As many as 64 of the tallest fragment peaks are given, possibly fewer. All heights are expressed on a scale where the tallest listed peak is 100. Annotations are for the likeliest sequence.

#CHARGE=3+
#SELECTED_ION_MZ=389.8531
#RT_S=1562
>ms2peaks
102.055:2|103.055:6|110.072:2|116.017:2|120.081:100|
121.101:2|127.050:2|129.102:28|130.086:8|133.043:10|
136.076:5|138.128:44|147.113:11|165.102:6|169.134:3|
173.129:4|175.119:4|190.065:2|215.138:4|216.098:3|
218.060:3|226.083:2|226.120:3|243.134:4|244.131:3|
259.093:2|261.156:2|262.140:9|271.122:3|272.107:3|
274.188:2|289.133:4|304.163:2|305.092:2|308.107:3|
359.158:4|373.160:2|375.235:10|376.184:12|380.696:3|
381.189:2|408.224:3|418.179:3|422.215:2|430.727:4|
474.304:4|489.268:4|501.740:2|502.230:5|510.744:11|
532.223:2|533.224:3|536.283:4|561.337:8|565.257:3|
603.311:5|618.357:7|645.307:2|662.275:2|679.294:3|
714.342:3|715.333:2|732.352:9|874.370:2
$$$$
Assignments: 102.055 [immonium E] | 120.081 [immonium F] | 129.102 [y1-H2O+] | 130.086 [y1-NH3+] | 133.043 [immonium C(cam)] | 147.113 [y1+] | 244.131 [y2-H2O+] | 262.140 [y2+] | 289.133 [int(C[+57.0215]K)] | 308.107 [b2+] | 359.158 [y3-NH3+] | 376.184 [y3+] | 418.179 [int(C[+57.0215]KE)] | 422.215 [y7-NH3++] | 430.727 [y7++] | 489.268 [y4+] | 501.740 [y8-H2O++] | 502.230 [y8-NH3++] | 510.744 [y8++] | 532.223 [int(C[+57.0215]KEN)] | 603.311 [y5+] | 679.294 [b5+] | 714.342 [y6-H2O+] | 715.333 [y6-NH3+] | 732.352 [y6+]
Top hit: FC[+57.0215]KENINDK
Estimated probability: 0.99
Close rivals: none
Modified residues: carbamidomethylation on C2 | Mass error: -1.3 ppm | Bonds covered: 8 of 8 | Protein: Signal transducer and activator of transcription 1-alpha/beta (STAT1, P42224) | Taxon: Homo sapiens | Residues the ladder does not order: none
Looks chimeric with: C[+57.0215]GSVTVR, 2+, precursor 389.70. Ions: 175.119 [y1+] | 218.060 [b2+] | 274.188 [y2+] | 305.092 [b3+] | 375.235 [y3+] | 474.304 [y4+] | 561.337 [y5+] | 618.357 [y6+]

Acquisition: Cleavage enzyme: trypsin. Fragmentation by HCD; spectra measured on Q Exactive.